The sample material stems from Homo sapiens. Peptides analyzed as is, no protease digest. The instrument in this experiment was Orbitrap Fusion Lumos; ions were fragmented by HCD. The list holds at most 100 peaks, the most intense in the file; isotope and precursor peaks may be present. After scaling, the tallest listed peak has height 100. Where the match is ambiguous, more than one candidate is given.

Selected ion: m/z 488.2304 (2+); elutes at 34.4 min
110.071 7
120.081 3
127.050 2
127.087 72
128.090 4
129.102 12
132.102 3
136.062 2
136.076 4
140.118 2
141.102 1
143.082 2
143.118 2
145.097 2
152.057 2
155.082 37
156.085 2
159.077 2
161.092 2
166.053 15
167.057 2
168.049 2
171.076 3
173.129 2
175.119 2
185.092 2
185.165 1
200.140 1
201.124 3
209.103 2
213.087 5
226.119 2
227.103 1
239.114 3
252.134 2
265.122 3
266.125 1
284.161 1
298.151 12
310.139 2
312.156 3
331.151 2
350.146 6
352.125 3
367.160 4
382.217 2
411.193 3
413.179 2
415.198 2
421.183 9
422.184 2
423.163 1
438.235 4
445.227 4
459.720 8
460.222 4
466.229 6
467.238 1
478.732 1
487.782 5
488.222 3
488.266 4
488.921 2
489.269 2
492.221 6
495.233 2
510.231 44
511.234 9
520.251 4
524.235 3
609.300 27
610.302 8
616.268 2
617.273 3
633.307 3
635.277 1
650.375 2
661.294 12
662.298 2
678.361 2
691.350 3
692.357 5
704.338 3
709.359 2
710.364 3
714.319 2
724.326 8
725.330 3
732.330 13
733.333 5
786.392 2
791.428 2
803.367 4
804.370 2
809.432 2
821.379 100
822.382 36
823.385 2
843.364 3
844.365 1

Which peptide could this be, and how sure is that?
GPPDVPDHAA 99%

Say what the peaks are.
imm(H): 110.071
a2: 127.087
a2 isotope: 128.090
y2-H2O: 143.082
b2: 155.082
b2 isotope: 156.085
y2: 161.092
internal PD-CO: 185.092
internal HA: 209.103
internal PD: 213.087
b3: 252.134
y3: 298.151
internal PPD: 310.139
internal PDV: 312.156
internal PDH: 350.146
b4: 367.160
y8++: 411.193
y4: 413.179
internal PDHA: 421.183
internal PDHA isotope: 422.184
a5: 438.235
y9++: 459.720
y9++ isotope: 460.222
b5: 466.229
y5-H2O: 492.221
y5: 510.231
y5 isotope: 511.234
internal PDVPD: 524.235
y6: 609.300
y6 isotope: 610.302
internal PDVPDH: 661.294
internal PDVPDH isotope: 662.298
y7: 724.326
y7 isotope: 725.330
y8-H2O: 803.367
y8-H2O isotope: 804.370
y8: 821.379
y8 isotope: 822.382
y8 2nd isotope: 823.385